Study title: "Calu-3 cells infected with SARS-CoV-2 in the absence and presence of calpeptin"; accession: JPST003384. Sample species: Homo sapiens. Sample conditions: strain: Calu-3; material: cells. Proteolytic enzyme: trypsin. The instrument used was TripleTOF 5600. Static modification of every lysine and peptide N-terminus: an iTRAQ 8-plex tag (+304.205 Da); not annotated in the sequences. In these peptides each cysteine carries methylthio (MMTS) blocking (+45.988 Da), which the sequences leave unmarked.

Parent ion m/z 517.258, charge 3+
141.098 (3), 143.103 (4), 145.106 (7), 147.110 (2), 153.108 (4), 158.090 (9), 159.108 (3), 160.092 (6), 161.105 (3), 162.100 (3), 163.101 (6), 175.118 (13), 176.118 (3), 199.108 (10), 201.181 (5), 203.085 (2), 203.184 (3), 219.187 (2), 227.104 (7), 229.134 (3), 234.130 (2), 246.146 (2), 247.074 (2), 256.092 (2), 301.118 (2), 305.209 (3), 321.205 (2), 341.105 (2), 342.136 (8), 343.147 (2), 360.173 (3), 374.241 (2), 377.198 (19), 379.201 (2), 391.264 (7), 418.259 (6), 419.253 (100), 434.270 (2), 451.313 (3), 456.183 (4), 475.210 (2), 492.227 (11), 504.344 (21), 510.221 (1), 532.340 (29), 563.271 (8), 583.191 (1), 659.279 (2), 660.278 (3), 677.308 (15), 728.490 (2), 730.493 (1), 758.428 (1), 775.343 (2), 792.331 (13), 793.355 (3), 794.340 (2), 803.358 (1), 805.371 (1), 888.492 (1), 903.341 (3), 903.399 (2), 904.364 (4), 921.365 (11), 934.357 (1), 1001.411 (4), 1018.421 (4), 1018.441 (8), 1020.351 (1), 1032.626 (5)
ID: NIPEDNADMAR, 0.99
Mods: only the fixed ones; Elemental formula: C56[13C]7H104N19[15N]O23S; Share of listed intensity explained: 67%; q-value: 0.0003; Protein match: Bifunctional purine biosynthesis protein ATIC (ATIC, P31939); Location: 80-90; Organism: Homo sapiens; Observed mass: 1548.752 Da
Explained peaks: 419.253 = b1, 532.340 = b2, 504.344 = a2, 377.198 = y3, 677.308 = y6, 175.118 = y1, 792.331 = y7, 492.227 = y4, 921.365 = y8, 199.108 = PE-CO internal, 158.090 = y1-NH3, 563.271 = y5, 227.104 = PE internal, 391.264 = a1, 1001.411 = y9-NH3, 1018.421 = y9, 904.364 = y8-NH3, 660.278 = y6-NH3, 360.173 = y3-NH3, 203.085 = MA internal, 247.074 = DM internal, 758.428 = b4